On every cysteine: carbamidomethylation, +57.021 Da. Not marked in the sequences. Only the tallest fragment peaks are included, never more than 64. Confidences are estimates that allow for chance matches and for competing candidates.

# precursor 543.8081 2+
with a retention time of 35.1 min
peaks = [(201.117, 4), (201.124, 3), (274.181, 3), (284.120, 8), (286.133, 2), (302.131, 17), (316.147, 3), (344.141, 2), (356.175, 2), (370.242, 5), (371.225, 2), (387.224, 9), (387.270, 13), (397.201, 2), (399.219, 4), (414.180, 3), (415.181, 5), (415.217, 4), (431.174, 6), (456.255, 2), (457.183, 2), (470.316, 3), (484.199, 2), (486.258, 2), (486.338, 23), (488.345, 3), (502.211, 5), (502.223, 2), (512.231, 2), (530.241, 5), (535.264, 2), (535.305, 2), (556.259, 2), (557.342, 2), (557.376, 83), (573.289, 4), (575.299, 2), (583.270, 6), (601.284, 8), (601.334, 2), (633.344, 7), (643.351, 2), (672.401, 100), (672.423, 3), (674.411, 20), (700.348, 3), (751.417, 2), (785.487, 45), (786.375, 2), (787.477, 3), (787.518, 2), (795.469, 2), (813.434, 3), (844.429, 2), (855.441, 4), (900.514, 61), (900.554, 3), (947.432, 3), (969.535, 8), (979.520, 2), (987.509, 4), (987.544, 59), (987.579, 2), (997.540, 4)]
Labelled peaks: [(387.270, "y3"), (486.338, "y4"), (557.376, "y5"), (672.401, "y6"), (785.487, "y7"), (900.514, "y8"), (987.544, "y9"), (302.131, "b3"), (415.217, "b4"), (530.241, "b5"), (601.284, "b6"), (700.348, "b7"), (813.434, "b8"), (370.242, "y3-NH3"), (969.535, "y9-H2O"), (284.120, "b3-H2O"), (512.231, "b5-H2O"), (583.270, "b6-H2O"), (387.224, "a4"), (573.289, "a6"), (316.147, "int(SDL)"), (415.181, "int(DLDA)"), (431.174, "int(SDLD)")]
Match: VSDLDAVLVR (prob. 0.99)
Calculated monoisotopic mass: 1085.6081 Da | Mass error: -5.9 ppm | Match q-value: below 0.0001 | Source protein: Peptidase, M16 family (CCNA_02721, A0A0H3CCX1) | Protein positions: 553-562 | Neutral mass: 1085.602 Da

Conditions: Sample organism: Caulobacter vibrioides NA1000. Cleavage enzyme: trypsin. Spectra from timsTOF Pro.